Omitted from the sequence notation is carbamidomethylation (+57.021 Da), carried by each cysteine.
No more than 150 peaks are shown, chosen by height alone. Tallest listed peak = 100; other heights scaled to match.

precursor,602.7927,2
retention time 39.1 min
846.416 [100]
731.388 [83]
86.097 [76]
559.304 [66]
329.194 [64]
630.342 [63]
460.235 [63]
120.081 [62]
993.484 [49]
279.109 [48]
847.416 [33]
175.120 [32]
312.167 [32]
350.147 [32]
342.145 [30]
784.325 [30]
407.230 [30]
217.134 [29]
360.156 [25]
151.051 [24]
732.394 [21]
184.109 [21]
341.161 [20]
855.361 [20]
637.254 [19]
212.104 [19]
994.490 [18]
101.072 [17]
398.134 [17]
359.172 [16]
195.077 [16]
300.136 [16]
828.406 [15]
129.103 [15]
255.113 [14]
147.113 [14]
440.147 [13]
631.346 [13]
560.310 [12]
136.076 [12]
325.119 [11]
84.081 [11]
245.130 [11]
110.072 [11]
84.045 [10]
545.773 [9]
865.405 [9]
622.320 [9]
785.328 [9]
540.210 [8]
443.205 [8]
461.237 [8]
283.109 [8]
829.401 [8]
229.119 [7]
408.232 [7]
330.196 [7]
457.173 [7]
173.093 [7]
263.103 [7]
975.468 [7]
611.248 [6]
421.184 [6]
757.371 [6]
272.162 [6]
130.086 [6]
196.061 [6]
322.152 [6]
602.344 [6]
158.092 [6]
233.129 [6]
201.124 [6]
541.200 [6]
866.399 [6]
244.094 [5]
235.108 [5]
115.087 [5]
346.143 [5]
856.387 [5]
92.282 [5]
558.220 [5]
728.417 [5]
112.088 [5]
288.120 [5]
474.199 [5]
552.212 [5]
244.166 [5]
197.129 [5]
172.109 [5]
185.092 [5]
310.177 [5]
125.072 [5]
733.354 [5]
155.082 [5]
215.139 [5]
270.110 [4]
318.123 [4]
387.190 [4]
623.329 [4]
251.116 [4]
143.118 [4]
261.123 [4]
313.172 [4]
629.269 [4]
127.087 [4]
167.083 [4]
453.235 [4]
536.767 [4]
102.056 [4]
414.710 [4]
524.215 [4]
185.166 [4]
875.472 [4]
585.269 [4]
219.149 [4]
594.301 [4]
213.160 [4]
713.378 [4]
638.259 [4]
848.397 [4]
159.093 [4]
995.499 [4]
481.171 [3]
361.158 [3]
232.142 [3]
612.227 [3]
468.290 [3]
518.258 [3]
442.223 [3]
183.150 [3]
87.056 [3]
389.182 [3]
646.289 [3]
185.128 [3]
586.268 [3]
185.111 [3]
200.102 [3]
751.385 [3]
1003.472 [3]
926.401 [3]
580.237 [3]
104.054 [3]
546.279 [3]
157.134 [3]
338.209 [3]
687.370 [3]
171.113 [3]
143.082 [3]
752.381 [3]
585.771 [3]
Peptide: NPFDTAVMPGR (confidence 0.99)
Mods: none; Explained intensity: 58%; Bond coverage: 10 of 10; From protein: RRM domain-containing protein (FUG_LOCUS477309, A0A4U9ETH0); Observed mass: 1203.571 Da
Ions assigned: 87.056 (a(1)), 104.054 (imm M), 112.088 (imm R-NH3), 120.081 (imm F), 127.087 (int(PG-CO)), 143.118 (int(AV-CO)), 155.082 (int(PG)), 158.092 (y(1)-NH3), 171.113 (int(AV)), 173.093 (int(TA)), 175.120 (y(1)), 184.109 (a(2)), 185.111 (a(2) M+1), 195.077 (b(2)-NH3), 212.104 (b(2)), 217.134 (int(PF-CO)), 232.142 (y(2)), 235.108 (int(FD-CO)), 245.130 (int(PF)), 263.103 (int(FD)), 270.110 (int(DTA-H2O)), 272.162 (int(TAV)), 288.120 (int(DTA)), 312.167 (y(3)-NH3), 313.172 (y(3)-NH3 M+1), 329.194 (y(3)), 330.196 (y(3) M+1), 341.161 (b(3)-H2O), 342.145 (b(3)-NH3), 359.172 (b(3)), 360.156 (int(PFD)), 361.158 (int(PFD) M+1), 387.190 (int(DTAV)), 414.710 (y(8)-H2O^2), 442.223 (y(4)-H2O), 443.205 (y(4)-NH3), 457.173 (b(4)-NH3), 460.235 (y(4)), 461.237 (y(4) M+1), 474.199 (b(4)), 536.767 (y(10)-H2O^2), 545.773 (y(10)^2), 546.279 (y(10)^2 M+1), 558.220 (b(5)-NH3), 559.304 (y(5)), 560.310 (y(5) M+1), 630.342 (y(6)), 631.346 (y(6) M+1), 646.289 (b(6)), 713.378 (y(7)-H2O), 731.388 (y(7)), 732.394 (y(7) M+1), 828.406 (y(8)-H2O), 846.416 (y(8)), 847.416 (y(8) M+1), 975.468 (y(9)-H2O), 993.484 (y(9)), 994.490 (y(9) M+1), 995.499 (y(9) M+2)

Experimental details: Taxon: Fusarium graminearum. The sample: extract: stress granule-enriched fraction. Proteins were proteolysed with trypsin. MS instrument: Q Exactive.